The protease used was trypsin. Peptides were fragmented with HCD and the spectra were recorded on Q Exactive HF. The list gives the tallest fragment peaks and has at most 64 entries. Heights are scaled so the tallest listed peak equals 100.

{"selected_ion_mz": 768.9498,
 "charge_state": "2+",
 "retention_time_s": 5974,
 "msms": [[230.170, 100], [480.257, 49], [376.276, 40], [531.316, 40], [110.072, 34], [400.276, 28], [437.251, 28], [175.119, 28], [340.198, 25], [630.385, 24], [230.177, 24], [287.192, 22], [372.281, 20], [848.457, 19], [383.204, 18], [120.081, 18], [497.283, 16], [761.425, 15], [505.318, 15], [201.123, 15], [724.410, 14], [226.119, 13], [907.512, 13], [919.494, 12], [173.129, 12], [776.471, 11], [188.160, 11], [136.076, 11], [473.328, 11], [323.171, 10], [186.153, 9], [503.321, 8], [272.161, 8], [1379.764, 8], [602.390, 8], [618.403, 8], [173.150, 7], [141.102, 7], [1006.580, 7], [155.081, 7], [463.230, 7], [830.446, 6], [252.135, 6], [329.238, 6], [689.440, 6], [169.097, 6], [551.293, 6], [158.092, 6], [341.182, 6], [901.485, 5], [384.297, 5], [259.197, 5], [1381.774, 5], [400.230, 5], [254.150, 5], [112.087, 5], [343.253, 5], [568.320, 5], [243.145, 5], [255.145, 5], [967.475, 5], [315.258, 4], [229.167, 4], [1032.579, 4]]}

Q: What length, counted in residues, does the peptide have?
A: 10 amino acid residues.

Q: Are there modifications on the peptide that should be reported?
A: Yes, it carries a TMT 6/10/11-plex tag on the N-terminus and a TMT 6/10/11-plex tag on K10.

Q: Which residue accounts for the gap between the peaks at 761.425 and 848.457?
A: Taking the difference yields 87.032, in agreement with serine (S), residue mass 87.032.

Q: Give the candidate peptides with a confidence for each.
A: (tmt)-GLMVMSAIEK(tmt) - near certain

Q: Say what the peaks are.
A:
230.170  cleaved tag
376.276  y1
531.316  b3
400.276  b2
630.385  b4
287.192  b1
372.281  a2
848.457  b6
761.425  b5
505.318  y2
907.512  y6
919.494  b7
776.471  y5
503.321  a3
272.161  SAI internal
602.390  a4
618.403  y3
1006.580  y7
830.446  b6-H2O
689.440  y4
901.485  b7-H2O
259.197  a1
254.150  SAI-H2O internal
1032.579  b8

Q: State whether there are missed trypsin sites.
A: The peptide contains none.

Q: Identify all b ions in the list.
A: b1, b2, b3, b4, b5, b6, b7 and b8.

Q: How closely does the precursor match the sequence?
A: A theoretical m/z of 768.9483 puts the error at +1.9 ppm.